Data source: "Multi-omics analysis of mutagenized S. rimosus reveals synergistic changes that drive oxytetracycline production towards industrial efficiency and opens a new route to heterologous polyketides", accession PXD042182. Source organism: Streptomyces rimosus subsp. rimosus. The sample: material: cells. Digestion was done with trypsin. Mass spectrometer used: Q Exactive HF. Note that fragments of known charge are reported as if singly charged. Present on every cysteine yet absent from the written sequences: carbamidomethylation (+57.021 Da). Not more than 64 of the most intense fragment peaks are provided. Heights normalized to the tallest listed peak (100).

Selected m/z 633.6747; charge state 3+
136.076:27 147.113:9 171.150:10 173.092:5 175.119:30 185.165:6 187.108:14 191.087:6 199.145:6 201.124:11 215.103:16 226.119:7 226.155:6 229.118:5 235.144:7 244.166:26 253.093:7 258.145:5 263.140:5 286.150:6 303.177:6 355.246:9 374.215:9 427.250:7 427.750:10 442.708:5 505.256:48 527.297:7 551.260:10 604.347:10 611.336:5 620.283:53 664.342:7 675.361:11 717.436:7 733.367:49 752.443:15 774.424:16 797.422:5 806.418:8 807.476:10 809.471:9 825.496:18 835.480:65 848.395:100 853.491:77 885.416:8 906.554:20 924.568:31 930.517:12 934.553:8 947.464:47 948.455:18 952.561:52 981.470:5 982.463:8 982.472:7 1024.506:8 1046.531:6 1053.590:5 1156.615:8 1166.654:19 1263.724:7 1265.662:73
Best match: VVRPVSGGTVVDIDMAQR
Conf.: 0.99
PTMs: none; Chemical formula: C80H139N25O26S; Monoisotopic mass: 1898.0044 Da; Matched intensity: 64%; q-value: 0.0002
Ion assignments: 171.15 (a2+); 175.12 (y1+); 187.11 (internal VS); 199.15 (b2+); 201.12 (internal TV); 215.10 (internal VD); 229.12 (internal DI); 258.15 (internal GTV); 286.15 (y2-NH3+); 303.18 (y2+); 355.25 (b3+); 374.22 (y3+); 427.25 (b9++); 505.26 (y4+); 620.28 (y5+); 733.37 (y6+); 752.44 (b8+); 825.50 (a9+); 835.48 (b9-H2O+); 848.40 (y7+); 853.49 (b9+); 924.57 (a10+); 934.55 (b10-H2O+); 947.46 (y8+); 952.56 (b10+); 1046.53 (y9+); 1166.65 (b12+)